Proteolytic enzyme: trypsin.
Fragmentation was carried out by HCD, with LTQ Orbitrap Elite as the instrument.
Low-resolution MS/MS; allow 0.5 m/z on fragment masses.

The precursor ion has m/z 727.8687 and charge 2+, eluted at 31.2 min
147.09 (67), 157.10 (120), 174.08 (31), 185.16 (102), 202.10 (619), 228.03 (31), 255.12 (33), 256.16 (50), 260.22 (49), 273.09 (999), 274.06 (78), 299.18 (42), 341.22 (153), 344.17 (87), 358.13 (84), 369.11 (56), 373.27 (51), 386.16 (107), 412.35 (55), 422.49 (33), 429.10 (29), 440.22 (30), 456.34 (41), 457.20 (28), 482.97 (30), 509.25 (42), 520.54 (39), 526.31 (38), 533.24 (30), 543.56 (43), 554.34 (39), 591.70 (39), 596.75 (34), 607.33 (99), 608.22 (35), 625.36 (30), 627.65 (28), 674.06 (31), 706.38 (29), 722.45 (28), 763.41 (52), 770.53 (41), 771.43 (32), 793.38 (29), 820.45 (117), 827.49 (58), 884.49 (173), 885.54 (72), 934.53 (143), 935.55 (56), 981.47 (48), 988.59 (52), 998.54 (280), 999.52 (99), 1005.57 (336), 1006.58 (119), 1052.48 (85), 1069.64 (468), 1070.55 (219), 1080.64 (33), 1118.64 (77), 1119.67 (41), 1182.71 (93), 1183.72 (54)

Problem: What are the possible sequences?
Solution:
#1 SNAIANGGYSM(+15.99)LIK [99%]

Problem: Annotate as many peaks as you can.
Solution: 147.09 y1 | 174.08 a2 | 185.16 b2-NH3 | 202.10 b2 | 255.12 b3-H2O | 256.16 b3-NH3 | 260.22 y2 | 273.09 b3 | 358.13 a4 | 369.11 b4-NH3 | 373.27 y3 | 386.16 b4 | 440.22 b5-NH3 | 554.34 b6-NH3 | 607.33 y5 | 608.22 y5 13C | 770.53 y6 | 820.45 a9 | 827.49 y7 | 884.49 y8 | 885.54 y8 13C | 981.47 y9-NH3 | 998.54 y9 | 999.52 y9 13C | 1052.48 y10-NH3 | 1069.64 y10 | 1070.55 y10 13C | 1182.71 y11 | 1183.72 y11 13C

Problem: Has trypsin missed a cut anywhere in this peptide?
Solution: None present.

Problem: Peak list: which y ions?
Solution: y1, y2, y3, y5, y6, y7, y8, y9, y10 and y11.

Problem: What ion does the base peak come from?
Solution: Assignment for m/z 273.09: b3, i.e. the first 3 residues (SNA), charge 1+.